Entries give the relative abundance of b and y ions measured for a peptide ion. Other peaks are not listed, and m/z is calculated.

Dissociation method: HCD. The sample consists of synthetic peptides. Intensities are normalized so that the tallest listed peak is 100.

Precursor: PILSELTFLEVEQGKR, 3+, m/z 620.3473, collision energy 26
175.119=6.4 = y1
211.144=28.0 = b2
324.228=7.0 = b3
358.706=7.2 = y6²⁺
360.235=2.7 = y3
423.227=2.8 = y7²⁺
488.294=7.2 = y4
540.303=3.0 = b5
603.828=8.4 = y10²⁺
617.337=7.6 = y5
653.387=2.5 = b6
660.370=6.8 = y11²⁺
716.405=11.4 = y6
724.891=13.8 = y12²⁺
768.407=47.5 = y13²⁺
824.949=100.0 = y14²⁺
845.448=14.3 = y7
881.491=15.1 = y15²⁺
901.503=5.2 = b8
958.532=6.6 = y8
1014.587=2.6 = b9
1105.600=5.8 = y9
1143.630=5.8 = b10
1206.648=1.9 = y10

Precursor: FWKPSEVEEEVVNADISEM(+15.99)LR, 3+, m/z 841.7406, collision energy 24
175.119=12.9 = y1
288.203=8.7 = y2
334.155=27.7 = b2
382.702=3.6 = y6²⁺
435.238=10.8 = y3
462.250=11.8 = b3
502.248=3.8 = b8²⁺
532.756=7.6 = y9²⁺
564.281=21.5 = y4
566.769=17.7 = b9²⁺
582.290=10.4 = y10²⁺
631.290=63.3 = b10²⁺
646.335=1.6 = b5
651.313=84.7 = y5
680.825=32.2 = b11²⁺
730.359=8.5 = b12²⁺
764.397=34.1 = y6
775.377=7.0 = b6
787.380=6.9 = b13²⁺
822.899=12.5 = b14²⁺
874.446=14.0 = b7
879.424=83.3 = y7
880.412=50.8 = b15²⁺
950.461=46.6 = y8
1003.488=13.0 = b8
1031.486=4.7 = y18²⁺
1064.504=100.0 = y9
1095.533=2.6 = y19²⁺
1132.531=12.3 = b9
1163.573=44.5 = y10
1261.573=28.9 = b10
1360.642=21.5 = b11
1391.683=2.4 = y12
1459.710=12.0 = b12

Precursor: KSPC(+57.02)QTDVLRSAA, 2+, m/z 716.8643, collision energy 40
161.092=3.3 = y2
216.134=14.6 = b2
248.124=3.0 = y3
313.187=0.6 = b3
404.225=29.9 = y4
409.179=0.5 = b7²⁺
515.255=1.0 = b9²⁺
517.309=35.0 = y5
560.774=4.0 = y10²⁺
593.306=0.6 = b10²⁺
609.301=18.1 = y11²⁺
616.378=100.0 = y6
652.817=0.7 = y12²⁺
731.405=39.8 = y7
817.351=2.5 = b7
832.452=65.7 = y8
916.419=2.1 = b8
960.511=58.2 = y9
1120.542=51.7 = y10
1217.594=22.9 = y11
1304.626=2.4 = y12

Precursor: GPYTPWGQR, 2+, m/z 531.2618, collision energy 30
155.081=25.0 = b2
175.119=2.6 = y1
303.178=0.7 = y2
318.145=12.5 = b3
322.169=8.6 = y5²⁺
360.199=4.9 = y3
372.693=2.8 = y6²⁺
419.193=12.2 = b4
502.751=2.7 = y8²⁺
546.278=5.6 = y4
643.331=100.0 = y5
744.379=27.7 = y6
907.442=20.4 = y7

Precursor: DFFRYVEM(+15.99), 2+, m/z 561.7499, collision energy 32
166.053=100.0 = y1
263.103=15.8 = b2
295.096=17.8 = y2
365.171=2.4 = b5²⁺
394.164=2.6 = y3
410.171=3.2 = b3
566.272=36.4 = b4
713.329=25.0 = y5
729.336=44.8 = b5
828.404=52.0 = b6
860.397=58.3 = y6
957.446=70.2 = b7

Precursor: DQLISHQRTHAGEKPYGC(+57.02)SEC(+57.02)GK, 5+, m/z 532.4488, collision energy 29
147.113=10.6 = y1
204.134=10.8 = y2
244.093=78.6 = b2
357.177=8.0 = b3
364.165=25.1 = y3
481.539=2.4 = y13³⁺
493.208=7.8 = y4
540.283=5.5 = b9²⁺
580.240=26.7 = y5
593.255=5.0 = y10²⁺
608.813=3.1 = b10²⁺
612.942=8.4 = y16³⁺
640.322=4.4 = b17³⁺
655.628=29.4 = y17³⁺
686.287=16.3 = y12²⁺
701.315=21.3 = y18³⁺
721.806=19.0 = y13²⁺
730.325=100.0 = y19³⁺
737.363=3.0 = b13²⁺
740.270=7.6 = y6
768.020=15.4 = y20³⁺
790.335=2.6 = y14²⁺
797.292=20.6 = y7
960.355=8.0 = y8
1057.408=15.0 = y9

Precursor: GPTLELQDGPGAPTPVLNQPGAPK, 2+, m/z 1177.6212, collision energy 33
147.113=4.8 = y1
155.081=7.5 = b2
244.166=49.7 = y2
256.129=24.1 = b3
315.203=6.6 = y3
369.213=10.1 = b4
372.224=6.0 = y4
469.277=100.0 = y5
498.256=19.9 = b5
597.336=9.2 = y6
611.340=14.6 = b6
711.378=19.0 = y7
722.401=4.6 = y15²⁺
739.398=6.7 = b7
750.912=0.6 = y16²⁺
808.426=1.5 = y17²⁺
824.462=16.8 = y8
854.425=7.9 = b8
911.447=2.6 = b9
923.531=1.0 = y9
1008.500=1.6 = b10
1020.584=24.4 = y10
1065.521=1.7 = b11
1121.631=2.3 = y11
1136.558=7.7 = b12
1218.684=49.7 = y12
1289.721=6.4 = y13
1334.659=2.0 = b14
1346.743=3.0 = y14
1443.795=15.7 = y15
1500.817=18.6 = y16
1530.780=0.8 = b16
1615.844=7.6 = y17
1743.902=2.7 = y18
1856.986=1.5 = y19

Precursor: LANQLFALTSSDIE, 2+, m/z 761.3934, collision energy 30
148.060=100.0 = y1
185.128=19.0 = b2
261.145=72.4 = y2
299.171=13.0 = b3
376.171=7.8 = y3
427.230=50.6 = b4
463.203=17.6 = y4
540.314=46.3 = b5
550.235=13.9 = y5
651.283=33.3 = y6
687.382=56.5 = b6
758.420=62.9 = b7
764.367=14.1 = y7
835.404=16.9 = y8
871.504=43.8 = b8
972.551=11.1 = b9